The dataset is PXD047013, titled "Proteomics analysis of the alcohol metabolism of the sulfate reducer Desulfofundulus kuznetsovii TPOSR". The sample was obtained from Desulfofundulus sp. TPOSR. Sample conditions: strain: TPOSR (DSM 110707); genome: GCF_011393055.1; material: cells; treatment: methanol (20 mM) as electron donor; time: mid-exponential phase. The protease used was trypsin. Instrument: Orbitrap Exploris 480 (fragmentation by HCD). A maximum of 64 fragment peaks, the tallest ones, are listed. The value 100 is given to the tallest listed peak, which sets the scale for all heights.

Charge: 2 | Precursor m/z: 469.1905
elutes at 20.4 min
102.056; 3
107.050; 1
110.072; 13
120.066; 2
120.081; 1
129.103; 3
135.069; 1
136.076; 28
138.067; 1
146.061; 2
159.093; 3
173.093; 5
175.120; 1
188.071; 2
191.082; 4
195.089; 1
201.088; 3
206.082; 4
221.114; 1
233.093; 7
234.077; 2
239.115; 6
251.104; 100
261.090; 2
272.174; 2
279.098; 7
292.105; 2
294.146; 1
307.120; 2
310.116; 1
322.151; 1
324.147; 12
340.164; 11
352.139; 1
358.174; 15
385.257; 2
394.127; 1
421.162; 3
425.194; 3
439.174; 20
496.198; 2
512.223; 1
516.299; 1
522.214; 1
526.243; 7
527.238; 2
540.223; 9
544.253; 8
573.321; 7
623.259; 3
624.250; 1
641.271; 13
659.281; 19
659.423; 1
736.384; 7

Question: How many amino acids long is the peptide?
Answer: 7 residues long.

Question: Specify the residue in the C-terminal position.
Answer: T, threonine.

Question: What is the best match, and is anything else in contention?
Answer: DYDWHTT, probability 95%

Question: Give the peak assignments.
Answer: 102.056 = y1-H2O+, 110.072 = immonium H, 120.066 = y1+, 136.076 = immonium Y, 159.093 = immonium W, 221.114 = y2+, 239.115 = internal HT, 251.104 = a2+, 261.090 = b2-H2O+, 279.098 = b2+, 324.147 = internal WH, 340.164 = y3-H2O+, 358.174 = y3+, 394.127 = b3+, 425.194 = internal WHT, 439.174 = internal DWH, 526.243 = y4-H2O+, 540.223 = internal DWHT, 544.253 = y4+, 641.271 = y5-H2O+, 659.281 = y5+